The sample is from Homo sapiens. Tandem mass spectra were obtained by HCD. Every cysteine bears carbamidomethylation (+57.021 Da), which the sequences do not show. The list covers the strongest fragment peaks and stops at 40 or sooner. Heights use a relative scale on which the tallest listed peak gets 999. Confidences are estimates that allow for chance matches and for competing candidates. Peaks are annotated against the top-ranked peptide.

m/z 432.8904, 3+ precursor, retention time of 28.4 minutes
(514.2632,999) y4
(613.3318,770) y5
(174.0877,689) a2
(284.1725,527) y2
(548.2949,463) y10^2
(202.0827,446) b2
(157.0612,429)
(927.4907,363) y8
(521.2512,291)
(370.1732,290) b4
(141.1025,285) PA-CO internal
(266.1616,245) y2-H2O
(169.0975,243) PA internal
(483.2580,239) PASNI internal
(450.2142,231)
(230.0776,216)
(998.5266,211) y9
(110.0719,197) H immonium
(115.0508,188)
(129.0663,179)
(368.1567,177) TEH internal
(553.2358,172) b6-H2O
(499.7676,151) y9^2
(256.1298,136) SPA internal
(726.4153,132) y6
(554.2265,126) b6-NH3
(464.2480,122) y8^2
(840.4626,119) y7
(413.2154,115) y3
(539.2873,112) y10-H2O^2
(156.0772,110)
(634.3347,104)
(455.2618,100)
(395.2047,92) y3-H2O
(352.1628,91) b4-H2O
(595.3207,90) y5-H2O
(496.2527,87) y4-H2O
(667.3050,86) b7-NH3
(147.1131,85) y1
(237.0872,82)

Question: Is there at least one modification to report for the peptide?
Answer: No, nothing to report.

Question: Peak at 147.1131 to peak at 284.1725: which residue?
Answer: A residue mass of 137.0589, that of histidine (H), matches the observed gap of 137.0594.

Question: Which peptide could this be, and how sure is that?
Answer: NSPASNIVTEHK [99%]

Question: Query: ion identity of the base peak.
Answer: m/z 514.2632 corresponds to y4, i.e. the last 4 residues (TEHK), charge 1+.